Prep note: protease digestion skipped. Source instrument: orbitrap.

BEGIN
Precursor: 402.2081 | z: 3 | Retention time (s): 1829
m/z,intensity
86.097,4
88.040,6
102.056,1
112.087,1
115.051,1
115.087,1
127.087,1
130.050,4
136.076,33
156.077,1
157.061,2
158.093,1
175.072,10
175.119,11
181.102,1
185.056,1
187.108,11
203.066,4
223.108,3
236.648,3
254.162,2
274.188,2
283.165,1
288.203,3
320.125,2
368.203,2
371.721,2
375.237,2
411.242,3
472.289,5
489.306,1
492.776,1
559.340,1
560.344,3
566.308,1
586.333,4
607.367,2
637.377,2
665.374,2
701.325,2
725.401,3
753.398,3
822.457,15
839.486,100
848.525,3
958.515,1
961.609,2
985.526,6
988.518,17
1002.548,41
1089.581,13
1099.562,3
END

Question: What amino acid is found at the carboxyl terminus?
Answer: Residue: arginine (R).

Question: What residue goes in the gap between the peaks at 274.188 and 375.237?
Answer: The separation is 101.049, consistent with threonine (T) at residue mass 101.048.

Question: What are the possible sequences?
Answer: DSYPRNPTVR (prob. 99%)

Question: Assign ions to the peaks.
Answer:
- 88.04: a1
- 112.09: R-17 immonium
- 136.08: Y immonium
- 158.09: y1-17
- 175.07: a2
- 175.12: y1
- 185.06: b2-18
- 203.07: b2
- 236.65: y4^2
- 254.16: int. PR
- 274.19: y2
- 368.20: int. PRN
- 371.72: y6^2
- 375.24: y3
- 411.24: y7-18^2
- 472.29: y4
- 492.78: y8-18^2
- 566.31: int. PRNPT
- 586.33: y5
- 665.37: int. PRNPTV
- 725.40: y6-17
- 822.46: y7-17
- 839.49: y7
- 985.53: y8-17
- 1002.55: y8
- 1089.58: y9

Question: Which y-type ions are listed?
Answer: y1, y2, y3, y4, y5, y6, y7, y8 and y9.

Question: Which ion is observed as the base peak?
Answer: Peak m/z 839.486 -> y7: the last 7 residues (PRNPTVR), charge 1+.

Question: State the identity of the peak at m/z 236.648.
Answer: You are looking at y4^2 at m/z 236.648, which corresponds to the last 4 residues (PTVR), charge 2+.

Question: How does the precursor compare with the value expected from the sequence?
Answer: The calculated m/z is 402.2072, so the error is +2.4 ppm.